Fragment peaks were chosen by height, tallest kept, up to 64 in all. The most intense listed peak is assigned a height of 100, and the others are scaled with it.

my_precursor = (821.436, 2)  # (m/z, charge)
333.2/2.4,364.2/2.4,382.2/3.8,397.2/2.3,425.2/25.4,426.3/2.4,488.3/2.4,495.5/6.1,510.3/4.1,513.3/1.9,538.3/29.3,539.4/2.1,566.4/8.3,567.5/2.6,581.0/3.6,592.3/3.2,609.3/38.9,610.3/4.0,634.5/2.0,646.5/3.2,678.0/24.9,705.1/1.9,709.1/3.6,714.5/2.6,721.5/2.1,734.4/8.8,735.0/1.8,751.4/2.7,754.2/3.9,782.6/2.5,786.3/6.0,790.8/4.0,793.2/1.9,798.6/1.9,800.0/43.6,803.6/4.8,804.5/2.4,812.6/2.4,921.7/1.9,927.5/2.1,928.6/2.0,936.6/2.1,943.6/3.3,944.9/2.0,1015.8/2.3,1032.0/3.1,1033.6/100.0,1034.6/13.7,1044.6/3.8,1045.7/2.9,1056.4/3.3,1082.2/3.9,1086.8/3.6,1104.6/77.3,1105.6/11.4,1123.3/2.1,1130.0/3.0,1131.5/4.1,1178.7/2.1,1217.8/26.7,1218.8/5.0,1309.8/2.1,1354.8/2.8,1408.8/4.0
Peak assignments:
| m/z | ion |
|---|---|
| 333.2 | y3 |
| 634.5 | y6 |
| 721.5 | y7 |
| 936.6 | y9 |
| 1033.6 | y10 |
| 1104.6 | y11 |
| 1217.8 | y12 |
| 1354.8 | y13 |
| 678.0 | y13++ |
| 734.4 | y14++ |
| 425.2 | b3 |
| 538.3 | b4 |
| 609.3 | b5 |
| 1309.8 | b12 |
| 1408.8 | b13 |
| 1178.7 | b11-H2O |
| 397.2 | a3 |
| 510.3 | a4 |
| 812.6 | precursor-H2O++ |
| 426.3 | b3 M+1 |
| 539.4 | b4 M+1 |
| 610.3 | b5 M+1 |
| 1034.6 | y10 M+1 |
| 1105.6 | y11 M+1 |
| 1218.8 | y12 M+1 |
Putative peptide: (carb)-MIHLAPNTSSTIVSK
Confidence: 90%
Runners-up: none found
PTMs: carbamylation on the N-terminus
Elemental formula: C70H120N20O23S
Theoretical neutral mass: 1640.8556 Da
Bond coverage: 10 of 14

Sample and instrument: Taxon: Bacillus subtilis subsp. subtilis str. 168. Cleavage enzyme: trypsin. Fragmentation used: CID. Fragment tolerance: 0.5 m/z.